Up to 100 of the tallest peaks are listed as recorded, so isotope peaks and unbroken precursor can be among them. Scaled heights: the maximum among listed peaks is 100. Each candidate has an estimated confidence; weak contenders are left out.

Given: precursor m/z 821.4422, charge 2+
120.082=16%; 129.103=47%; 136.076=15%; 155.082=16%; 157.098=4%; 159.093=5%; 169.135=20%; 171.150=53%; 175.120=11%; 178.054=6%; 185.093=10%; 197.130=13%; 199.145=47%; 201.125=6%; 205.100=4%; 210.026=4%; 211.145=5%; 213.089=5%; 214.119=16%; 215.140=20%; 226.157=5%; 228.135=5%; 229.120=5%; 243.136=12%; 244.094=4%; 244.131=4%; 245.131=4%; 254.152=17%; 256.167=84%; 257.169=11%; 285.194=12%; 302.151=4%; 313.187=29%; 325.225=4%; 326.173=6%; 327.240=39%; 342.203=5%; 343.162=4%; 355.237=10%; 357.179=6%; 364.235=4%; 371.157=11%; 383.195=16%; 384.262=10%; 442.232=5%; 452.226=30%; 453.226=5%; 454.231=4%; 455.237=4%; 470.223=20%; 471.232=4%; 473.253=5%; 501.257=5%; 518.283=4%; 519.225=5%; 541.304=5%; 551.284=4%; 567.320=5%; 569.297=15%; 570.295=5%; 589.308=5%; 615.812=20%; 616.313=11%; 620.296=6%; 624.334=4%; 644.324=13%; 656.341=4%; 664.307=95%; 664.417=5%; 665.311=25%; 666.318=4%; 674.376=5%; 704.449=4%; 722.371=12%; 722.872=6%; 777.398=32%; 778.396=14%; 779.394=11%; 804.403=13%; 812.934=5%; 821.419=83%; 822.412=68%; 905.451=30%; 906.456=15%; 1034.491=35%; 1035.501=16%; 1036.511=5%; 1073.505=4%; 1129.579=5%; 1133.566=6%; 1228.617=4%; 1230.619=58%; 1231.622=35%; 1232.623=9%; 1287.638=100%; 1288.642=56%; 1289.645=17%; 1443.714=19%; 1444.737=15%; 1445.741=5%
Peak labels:
y1 +R: 175.12
y3 +YN: 452.23
y5 +PD: 664.31
y6 +L: 777.40
y7 +Q: 905.45
y8 +E: 1034.49
y9 +V: 1133.57
y10 +P: 1230.62
y10(2+): 615.81
y11 +G: 1287.64
y11(2+): 644.32
y13 +GV: 1443.71
y13(2+): 722.37
b2 +VV: 199.15
b3 +G: 256.17
b4 +V: 355.24
a2: 171.15
a4: 327.24
p-NH3(2+): 812.93
int VG-CO: 129.10
int GP: 155.08
int VG: 157.10
int PV-CO: 169.14
int PD-CO: 185.09
int PV: 197.13
int VE-CO: 201.13
int LP: 211.15
int PD: 213.09
int GVG: 214.12
int VE: 229.12
int VGP: 254.15
int VGVG: 313.19
int PVE: 326.17
int VEQ: 357.18
int GPVE: 383.20
int PVEQ: 454.23
int PVEQL: 567.32
Y immonium: 136.08
b3+i: 257.17
y3+i: 453.23
y10(2+)+i: 616.31
y5+i: 665.31
y5+2i: 666.32
y13(2+)+i: 722.87
y6+i: 778.40
y6+2i: 779.39
y7+i: 906.46
y8+i: 1035.50
y8+2i: 1036.51
y10+i: 1231.62
y10+2i: 1232.62
y11+i: 1288.64
y11+2i: 1289.65
Putative IDs: {"VVGVGPVEQLPDYNR": "99%"}
PTMs: none; Calculated monoisotopic mass: 1640.8522 Da; Bond coverage: 11 of 14; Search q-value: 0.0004; Taxon: Nematostella vectensis; Observed mass: 1640.870 Da

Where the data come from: This sample is of Nematostella vectensis origin. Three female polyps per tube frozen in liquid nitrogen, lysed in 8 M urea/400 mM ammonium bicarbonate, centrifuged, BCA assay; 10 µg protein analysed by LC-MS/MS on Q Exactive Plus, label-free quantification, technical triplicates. The sample: material: whole polyps (3 females pooled); strain: North Carolina population; treatment: control (20 °C, normal conditions). Cleavage enzyme: trypsin. Note that fragmentation was by HCD.